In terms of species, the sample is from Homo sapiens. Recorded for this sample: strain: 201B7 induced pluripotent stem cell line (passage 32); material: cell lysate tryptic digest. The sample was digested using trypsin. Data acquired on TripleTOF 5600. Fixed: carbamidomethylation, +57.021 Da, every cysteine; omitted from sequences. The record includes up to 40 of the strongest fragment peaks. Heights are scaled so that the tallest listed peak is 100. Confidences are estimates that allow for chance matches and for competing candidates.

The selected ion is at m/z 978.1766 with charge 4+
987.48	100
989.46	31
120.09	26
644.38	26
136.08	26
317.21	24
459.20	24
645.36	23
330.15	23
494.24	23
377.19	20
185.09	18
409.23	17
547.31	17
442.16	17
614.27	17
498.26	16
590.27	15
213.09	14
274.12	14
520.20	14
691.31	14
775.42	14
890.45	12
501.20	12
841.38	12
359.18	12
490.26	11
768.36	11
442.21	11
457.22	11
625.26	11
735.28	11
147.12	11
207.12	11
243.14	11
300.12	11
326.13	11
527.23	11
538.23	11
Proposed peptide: SNQELSEQGTSFSQTCLTQFLEDEYPDMPTEGIK
Estimated confidence: low, 60%
Close rivals: other [low, 40%]
Precursor neutral mass: 3908.677 Da
Ions assigned:
ion	m/z
y3	317.21
y5	547.31
y9	987.48
y9++	494.24
b4-NH3	442.16
int(MPT)	330.15
int(PTEGI)	498.26
imm. Y	136.08